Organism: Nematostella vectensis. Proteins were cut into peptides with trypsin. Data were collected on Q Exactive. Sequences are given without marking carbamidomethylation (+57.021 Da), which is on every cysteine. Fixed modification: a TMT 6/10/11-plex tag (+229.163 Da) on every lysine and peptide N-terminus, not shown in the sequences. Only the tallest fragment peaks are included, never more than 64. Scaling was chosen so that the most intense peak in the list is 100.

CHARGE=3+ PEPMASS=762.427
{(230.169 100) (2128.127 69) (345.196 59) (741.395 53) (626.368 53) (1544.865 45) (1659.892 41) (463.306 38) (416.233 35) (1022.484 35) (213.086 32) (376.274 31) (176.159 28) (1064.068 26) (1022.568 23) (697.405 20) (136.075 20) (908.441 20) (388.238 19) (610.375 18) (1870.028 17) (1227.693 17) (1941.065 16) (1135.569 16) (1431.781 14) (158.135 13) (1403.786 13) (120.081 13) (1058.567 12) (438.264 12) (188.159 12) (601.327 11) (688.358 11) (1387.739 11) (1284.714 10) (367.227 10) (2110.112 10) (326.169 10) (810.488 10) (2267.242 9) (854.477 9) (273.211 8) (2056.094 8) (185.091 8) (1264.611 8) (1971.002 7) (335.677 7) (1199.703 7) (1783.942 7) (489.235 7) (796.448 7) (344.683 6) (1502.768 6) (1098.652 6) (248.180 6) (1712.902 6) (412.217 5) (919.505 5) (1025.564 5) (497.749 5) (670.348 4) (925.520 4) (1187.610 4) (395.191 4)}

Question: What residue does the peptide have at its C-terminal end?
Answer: The residue is lysine (K).

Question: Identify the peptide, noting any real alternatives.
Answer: DAPIDKEGFLDYSK, probability 99%

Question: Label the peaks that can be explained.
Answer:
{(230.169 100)[whole tag] (2128.127 69)[unknown] (345.196 59)[b1] (741.395 53)[b5] (626.368 53)[b4] (1544.865 45)[b10] (1659.892 41)[b11] (463.306 38)[y2] (416.233 35)[b2] (1022.484 35)[unknown] (213.086 32)[unknown] (376.274 31)[y1] (176.159 28)[unknown] (1064.068 26)[unknown] (1022.568 23)[unknown] (697.405 20)[unknown] (136.075 20)[Y immonium] (908.441 20)[unknown] (388.238 19)[a2] (610.375 18)[unknown] (1870.028 17)[y12] (1227.693 17)[b7] (1941.065 16)[y13] (1135.569 16)[unknown] (1431.781 14)[b9] (158.135 13)[unknown] (1403.786 13)[a9] (120.081 13)[F immonium] (1058.567 12)[y7] (438.264 12)[unknown] (188.159 12)[unknown] (601.327 11)[unknown] (688.358 11)[unknown] (1387.739 11)[unknown] (1284.714 10)[b8] (367.227 10)[unknown] (2110.112 10)[unknown] (326.169 10)[int(PID)] (810.488 10)[unknown] (2267.242 9)[unknown] (854.477 9)[y5] (273.211 8)[unknown] (2056.094 8)[unknown] (185.091 8)[unknown] (1264.611 8)[unknown] (1971.002 7)[unknown] (335.677 7)[unknown] (1199.703 7)[a7] (1783.942 7)[unknown] (489.235 7)[unknown] (796.448 7)[unknown] (344.683 6)[unknown] (1502.768 6)[unknown] (1098.652 6)[b6] (248.180 6)[unknown] (1712.902 6)[unknown] (412.217 5)[unknown] (919.505 5)[unknown] (1025.564 5)[unknown] (497.749 5)[unknown] (670.348 4)[unknown] (925.520 4)[unknown] (1187.610 4)[y8] (395.191 4)[unknown]}